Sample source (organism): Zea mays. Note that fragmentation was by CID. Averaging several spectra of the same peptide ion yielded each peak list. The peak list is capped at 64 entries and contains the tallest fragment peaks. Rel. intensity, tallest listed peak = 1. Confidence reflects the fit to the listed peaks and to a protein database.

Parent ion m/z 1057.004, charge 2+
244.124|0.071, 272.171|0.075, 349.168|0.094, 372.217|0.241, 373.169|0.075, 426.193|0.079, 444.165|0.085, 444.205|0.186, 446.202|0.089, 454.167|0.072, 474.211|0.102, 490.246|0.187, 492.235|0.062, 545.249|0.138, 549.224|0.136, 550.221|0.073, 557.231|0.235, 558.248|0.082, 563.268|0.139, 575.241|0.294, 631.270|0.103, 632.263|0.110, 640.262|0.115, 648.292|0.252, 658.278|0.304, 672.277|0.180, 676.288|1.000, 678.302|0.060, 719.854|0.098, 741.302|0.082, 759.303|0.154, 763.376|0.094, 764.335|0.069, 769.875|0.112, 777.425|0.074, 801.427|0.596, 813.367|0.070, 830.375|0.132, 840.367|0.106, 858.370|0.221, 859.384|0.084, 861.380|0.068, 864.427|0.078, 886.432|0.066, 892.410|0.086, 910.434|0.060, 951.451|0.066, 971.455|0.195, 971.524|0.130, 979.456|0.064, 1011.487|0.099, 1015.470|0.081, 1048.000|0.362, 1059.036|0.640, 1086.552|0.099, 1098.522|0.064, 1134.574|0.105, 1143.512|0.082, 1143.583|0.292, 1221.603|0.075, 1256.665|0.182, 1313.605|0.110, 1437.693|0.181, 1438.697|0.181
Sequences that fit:
- TAAEAMTPIESTFSLDVDSK, probability 0.99
Theoretical neutral mass: 2111.9933 Da
Explained intensity: 38%
Bonds covered: 12 of 19
Order taken from the database: T1-A3, P8-I9, S14-L15, D16-V17, D18-K20
Peaks accounted for: b3 at 244.12; y3 at 349.17; b4 at 373.17; b5-H2O at 426.19; b5 at 444.21; y5-H2O at 545.25; b6-H2O at 557.23; y5 at 563.27; b6 at 575.24; a7 at 648.29; b7-H2O at 658.28; b7 at 676.29; y7 at 763.38; y14++ at 769.88; b9 at 886.43; y8 at 910.43; y9 at 1011.49; b10 at 1015.47; precursor-H2O++ at 1048.00; y10 at 1098.52